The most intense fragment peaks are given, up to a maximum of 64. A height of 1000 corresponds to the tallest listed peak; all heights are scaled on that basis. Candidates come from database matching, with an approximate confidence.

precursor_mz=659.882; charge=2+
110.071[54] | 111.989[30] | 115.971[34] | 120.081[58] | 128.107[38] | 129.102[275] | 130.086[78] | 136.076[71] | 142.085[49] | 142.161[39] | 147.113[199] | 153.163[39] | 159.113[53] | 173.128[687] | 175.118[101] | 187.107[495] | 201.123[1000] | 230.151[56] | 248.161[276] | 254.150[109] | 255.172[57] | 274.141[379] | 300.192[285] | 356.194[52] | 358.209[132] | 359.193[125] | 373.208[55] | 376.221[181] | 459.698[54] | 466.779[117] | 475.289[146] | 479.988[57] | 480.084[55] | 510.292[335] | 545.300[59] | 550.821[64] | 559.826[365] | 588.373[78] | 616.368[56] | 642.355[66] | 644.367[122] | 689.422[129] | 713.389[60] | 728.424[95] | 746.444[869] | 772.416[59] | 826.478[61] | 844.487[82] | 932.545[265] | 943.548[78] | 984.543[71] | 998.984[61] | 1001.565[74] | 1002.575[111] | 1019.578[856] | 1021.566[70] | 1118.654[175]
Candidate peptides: {"SLVSK[+58.0055]GTLVQTK": 0.75}
Measured neutral mass: 1317.749 Da
Fragment ions:
- 201.123: b2
- 746.444: y7
- 1019.578: y9
- 173.128: a2
- 187.107: int. VS
- 274.141: int. SK[+58.0055]
- 559.826: y10 2+
- 510.292: y9 2+
- 300.192: b3
- 248.161: y2
- 129.102: y1-H2O
- 932.545: y8
- 147.113: y1
- 376.221: y3
- 1118.654: y10
- 475.289: y4
- 358.209: y3-H2O
- 689.422: y6
- 359.193: y3-NH3
- 466.779: y8 2+
- 844.487: b8
- 588.373: y5
- 130.086: y1-NH3
- 943.548: b9
- 1001.565: y9-H2O
- 550.821: y10-H2O 2+
- 713.389: b7-H2O
- 616.368: y11 2+
- 230.151: y2-H2O
- 373.208: int. VSK[+58.0055]
- 159.113: int. VS-CO

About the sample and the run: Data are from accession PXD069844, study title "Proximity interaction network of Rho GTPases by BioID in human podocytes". Derived from Homo sapiens. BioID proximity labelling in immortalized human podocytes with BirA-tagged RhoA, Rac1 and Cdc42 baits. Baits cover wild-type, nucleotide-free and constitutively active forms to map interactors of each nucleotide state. Experimental condition: material: immortalized podocytes, streptavidin pulldown. Proteolysis was carried out with trypsin. MS instrument: Orbitrap Fusion.